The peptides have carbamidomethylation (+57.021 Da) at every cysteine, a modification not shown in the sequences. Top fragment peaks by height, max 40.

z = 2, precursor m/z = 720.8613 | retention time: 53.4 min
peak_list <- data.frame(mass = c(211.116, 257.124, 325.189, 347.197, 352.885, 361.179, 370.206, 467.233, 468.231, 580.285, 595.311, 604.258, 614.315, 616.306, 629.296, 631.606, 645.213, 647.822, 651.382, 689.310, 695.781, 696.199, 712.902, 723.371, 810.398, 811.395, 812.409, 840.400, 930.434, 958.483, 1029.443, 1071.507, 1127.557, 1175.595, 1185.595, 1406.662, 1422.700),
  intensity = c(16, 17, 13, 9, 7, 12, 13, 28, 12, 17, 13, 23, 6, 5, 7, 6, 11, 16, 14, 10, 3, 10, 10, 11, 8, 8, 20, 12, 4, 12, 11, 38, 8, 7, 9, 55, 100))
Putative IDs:
#1 QQLNFSQTFAEK: confident
Modifications: none | Calculated mass: 1439.7045 Da | Precursor mass error: +2.5 ppm | Matched intensity: 28% | Bonds covered: 6 of 11 | Measured neutral mass: 1439.708 Da | Residues whose order the peaks leave open: N4-F5, T8-F9, A10-K12
Marked peaks: {"y9": 1071.507, "b4-NH3": 467.233, "b2": 257.124, "y11-H2O²⁺": 647.822, "y5": 595.311, "b3": 370.206, "y6": 723.371, "y3": 347.197, "y7 13C": 811.395, "y7": 810.398, "b8-NH3": 930.434}

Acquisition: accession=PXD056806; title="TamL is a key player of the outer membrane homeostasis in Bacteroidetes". Sample: Flavobacterium johnsoniae. Sample details: medium: CYE medium. The digest was prepared with trypsin. Run on timsTOF Pro.